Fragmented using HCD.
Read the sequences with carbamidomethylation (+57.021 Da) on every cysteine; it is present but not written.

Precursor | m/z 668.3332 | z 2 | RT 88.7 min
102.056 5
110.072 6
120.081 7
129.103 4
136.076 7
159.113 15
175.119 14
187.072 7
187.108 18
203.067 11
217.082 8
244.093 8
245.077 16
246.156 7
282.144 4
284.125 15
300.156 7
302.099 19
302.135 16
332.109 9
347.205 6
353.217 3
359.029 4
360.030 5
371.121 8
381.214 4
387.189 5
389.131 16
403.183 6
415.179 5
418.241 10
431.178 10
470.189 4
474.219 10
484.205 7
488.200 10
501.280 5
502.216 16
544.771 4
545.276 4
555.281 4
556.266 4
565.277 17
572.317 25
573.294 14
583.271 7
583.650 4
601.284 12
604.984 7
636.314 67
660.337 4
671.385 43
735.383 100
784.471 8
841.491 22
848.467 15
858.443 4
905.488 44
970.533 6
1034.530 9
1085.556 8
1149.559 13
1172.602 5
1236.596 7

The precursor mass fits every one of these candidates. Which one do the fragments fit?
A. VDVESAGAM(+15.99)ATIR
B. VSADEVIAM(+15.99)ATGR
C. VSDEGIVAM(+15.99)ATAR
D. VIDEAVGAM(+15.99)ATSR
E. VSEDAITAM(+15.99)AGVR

C, that is, VSDEGIVAM(+15.99)ATAR.

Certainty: 99%
Peaks accounted for: immonium E at 102.056, a2 at 159.113, y1 at 175.119, internal-EG at 187.072, b2 at 187.108, internal-SD at 203.067, internal-DE-28 at 217.082, internal-DE at 245.077, y2 at 246.156, internal-EGI-18 at 282.144, b3-18 at 284.125, internal-EGI at 300.156, internal-DEG at 302.099, b3 at 302.135, internal-SDE at 332.109, y3 at 347.205, internal-SDEG at 389.131, a4 at 403.183, y4 at 418.241, b4 at 431.178, b5-18 at 470.189, b5 at 488.200, y5-64 at 501.280, y5 at 565.277, y6-64 at 572.317, b6-18 at 583.271, b6 at 601.284, y6 at 636.314, y7-64 at 671.385, y7 at 735.383, y8-64 at 784.471, y9-64 at 841.491, y8 at 848.467, y9 at 905.488, y10-64 at 970.533, y10 at 1034.530, y11-64 at 1085.556, y11 at 1149.559, y12 at 1236.596